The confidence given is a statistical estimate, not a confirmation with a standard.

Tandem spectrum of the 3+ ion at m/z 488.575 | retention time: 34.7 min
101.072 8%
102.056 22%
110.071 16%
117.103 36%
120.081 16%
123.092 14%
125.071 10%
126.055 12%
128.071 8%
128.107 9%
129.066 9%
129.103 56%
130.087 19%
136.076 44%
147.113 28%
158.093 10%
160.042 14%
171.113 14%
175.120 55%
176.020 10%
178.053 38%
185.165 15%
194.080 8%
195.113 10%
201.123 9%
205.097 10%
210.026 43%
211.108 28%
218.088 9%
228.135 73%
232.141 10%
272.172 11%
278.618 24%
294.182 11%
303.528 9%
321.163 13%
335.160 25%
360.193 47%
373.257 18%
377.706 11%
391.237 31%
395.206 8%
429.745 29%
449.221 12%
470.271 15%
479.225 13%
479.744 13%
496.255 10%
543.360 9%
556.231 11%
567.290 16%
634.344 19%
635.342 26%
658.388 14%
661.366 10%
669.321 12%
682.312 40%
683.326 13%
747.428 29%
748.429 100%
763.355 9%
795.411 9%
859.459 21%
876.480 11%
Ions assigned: [(175.120, "y1"), (232.141, "y2"), (395.206, "y3"), (496.255, "y4"), (567.290, "y5"), (682.312, "y6"), (795.411, "y7"), (205.097, "b3^2"), (556.231, "b4"), (278.618, "b4^2"), (669.321, "b5"), (335.160, "b5^2"), (449.221, "b7^2"), (158.093, "y1-17"), (479.225, "y4-17"), (110.071, "Imm-H"), (136.076, "Imm-Y")]
Suggested sequence: DRHM(ox)LIDATYGR, confident, 99%
Matched intensity: 25% | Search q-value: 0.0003

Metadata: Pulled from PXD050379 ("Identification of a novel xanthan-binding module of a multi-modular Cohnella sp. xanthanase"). The sample under study is from Cohnella sp. The proteins underwent trypsin digestion. Acquisition: HCD on Q Exactive HF.